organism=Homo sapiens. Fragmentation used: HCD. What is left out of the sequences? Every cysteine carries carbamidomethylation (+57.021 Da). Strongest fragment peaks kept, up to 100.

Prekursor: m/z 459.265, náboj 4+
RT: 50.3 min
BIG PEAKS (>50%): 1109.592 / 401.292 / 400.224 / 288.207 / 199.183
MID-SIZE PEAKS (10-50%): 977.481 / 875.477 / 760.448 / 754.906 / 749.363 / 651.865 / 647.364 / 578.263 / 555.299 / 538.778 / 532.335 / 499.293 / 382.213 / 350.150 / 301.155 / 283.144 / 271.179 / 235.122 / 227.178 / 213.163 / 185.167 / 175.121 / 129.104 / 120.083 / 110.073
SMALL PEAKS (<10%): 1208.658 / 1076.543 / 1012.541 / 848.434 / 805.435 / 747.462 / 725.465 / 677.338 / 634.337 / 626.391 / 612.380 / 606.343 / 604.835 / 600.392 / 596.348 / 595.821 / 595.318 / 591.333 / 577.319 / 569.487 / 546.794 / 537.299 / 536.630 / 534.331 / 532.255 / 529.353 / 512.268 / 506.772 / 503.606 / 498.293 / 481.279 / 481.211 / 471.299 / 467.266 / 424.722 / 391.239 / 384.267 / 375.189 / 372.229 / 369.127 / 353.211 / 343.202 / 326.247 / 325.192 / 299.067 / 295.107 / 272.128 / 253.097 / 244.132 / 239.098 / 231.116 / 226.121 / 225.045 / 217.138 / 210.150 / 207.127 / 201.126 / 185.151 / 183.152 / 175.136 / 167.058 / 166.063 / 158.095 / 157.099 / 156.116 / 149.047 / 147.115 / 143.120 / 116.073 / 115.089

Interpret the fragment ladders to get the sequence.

In neutral form, the 4+ precursor at m/z 459.265 has a mass of 1833.031 Da.

The y ladder begins at 19.018 (water plus a proton) and is read from the C-terminus:
y1 175.121: +156.103 = R
y2 288.207: +113.086 = L/I
y3 401.292: +113.085 = L/I
y4 532.335: +131.043 = M
y5 647.364: +115.029 = D
y6 760.448: +113.084 = L/I
y7 875.477: +115.029 = D
y8 1012.541: +137.064 = H
y9 1109.592: +97.051 = P
y10 1208.658: +99.066 = V
From: last y ion; to: whole peptide (MH+); difference: 625.38 = a stretch that the mass alone does not identify

With a proton (1.007) as the starting point, the b ladder from the N-terminus reads:
b2 227.178: +226.171 = a gap consistent with L/I + L/I
b3 326.247: +99.069 = V
b5 498.293: +172.046 = a gap that fits D + G (order open)
b6 626.391: +128.098 = K
b7 725.465: +99.074 = V

Result: (226.171 Da)V(172.046 Da)KVPHDLDMLLR, incomplete where a mass is shown. L stands for leucine or isoleucine, which have the same mass.

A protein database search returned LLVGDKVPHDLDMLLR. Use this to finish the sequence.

- LL: calculated 226.168, observed 226.171
- GD: calculated 172.048, observed 172.046
Total: 1833.018 Da calculated, 1833.031 Da from the precursor.

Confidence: near certain
Annotated peaks: y1 = 175.121, y2 = 288.207, y3 = 401.292, y4 = 532.335, y5 = 647.364, y6 = 760.448, y7 = 875.477, y8 = 1012.541, y8 2+ = 506.772, y9 = 1109.592, y9 2+ = 555.299, y10 = 1208.658, y10 2+ = 604.835, y13 2+ = 754.906, y13 3+ = 503.606, y14 3+ = 536.630, b2 = 227.178, b3 = 326.247, b5 = 498.293, b6 = 626.391, b7 = 725.465, b12 2+ = 651.865, y1-NH3 = 158.095, y2-NH3 = 271.179, y3-NH3 = 384.267, a2 = 199.183, int(VG-CO) = 129.104, int(VG) = 157.099, int(LV-CO) = 185.167, int(PH-CO) = 207.127, int(LV) = 213.163, int(PH) = 235.122, int(DK) = 244.132, int(HD) = 253.097, int(VGD) = 272.128, int(GDK) = 301.155, int(DKV) = 343.202, int(PHD) = 350.150, int(VGDK) = 400.224, int(HDLD) = 481.211, int(PHDLD) = 578.263, immonium H = 110.073